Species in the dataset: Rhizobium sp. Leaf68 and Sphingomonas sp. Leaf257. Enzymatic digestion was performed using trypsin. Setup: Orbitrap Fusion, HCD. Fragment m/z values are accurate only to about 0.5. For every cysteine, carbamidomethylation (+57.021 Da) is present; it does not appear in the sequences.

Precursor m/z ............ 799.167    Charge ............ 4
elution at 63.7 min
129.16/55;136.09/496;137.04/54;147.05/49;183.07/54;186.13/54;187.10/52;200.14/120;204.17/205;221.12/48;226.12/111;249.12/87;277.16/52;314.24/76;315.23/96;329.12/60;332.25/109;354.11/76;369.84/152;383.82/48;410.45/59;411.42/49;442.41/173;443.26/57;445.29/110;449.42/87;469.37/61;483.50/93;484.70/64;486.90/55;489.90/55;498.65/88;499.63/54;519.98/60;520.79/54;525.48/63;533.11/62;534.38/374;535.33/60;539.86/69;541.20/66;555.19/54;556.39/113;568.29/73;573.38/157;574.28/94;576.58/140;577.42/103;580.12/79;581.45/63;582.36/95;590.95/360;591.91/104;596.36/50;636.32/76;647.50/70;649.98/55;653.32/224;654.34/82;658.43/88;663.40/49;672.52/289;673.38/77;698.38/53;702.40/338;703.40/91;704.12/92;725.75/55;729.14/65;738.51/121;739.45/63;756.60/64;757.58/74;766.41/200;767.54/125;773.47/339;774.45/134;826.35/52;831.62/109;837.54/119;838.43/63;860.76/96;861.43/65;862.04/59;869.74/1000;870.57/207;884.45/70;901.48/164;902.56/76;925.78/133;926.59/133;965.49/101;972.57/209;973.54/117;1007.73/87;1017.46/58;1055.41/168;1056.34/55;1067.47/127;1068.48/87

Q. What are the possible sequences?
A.
1. YGENPHQVAALYLPQKGGQGIAQAEQLQGK | high

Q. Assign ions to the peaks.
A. 129.16 [y1-H2O], 136.09 [Imm-Y], 147.05 [y1], 186.13 [y2-H2O], 204.17 [y2], 221.12 [b2], 314.24 [y3-H2O], 315.23 [y3-NH3], 332.25 [y3], 445.29 [y4], 534.38 [b10²⁺], 556.39 [y5-NH3], 573.38 [y5], 590.95 [b11²⁺], 672.52 [b12²⁺], 698.38 [b6], 702.40 [y6], 703.40 [y6 13C], 773.47 [y7], 774.45 [y7 13C], 826.35 [b7], 869.74 [y17²⁺], 884.45 [y8-NH3], 901.48 [y8], 902.56 [y8 13C], 972.57 [y9], 973.54 [y9 13C], 1007.73 [y19²⁺], 1067.47 [b10], 1068.48 [b10 13C]

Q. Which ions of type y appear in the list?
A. y1, y2, y3, y4, y5, y6, y7, y8, y9, y17 and y19.

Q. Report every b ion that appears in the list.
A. b2, b6, b7, b10, b11 and b12.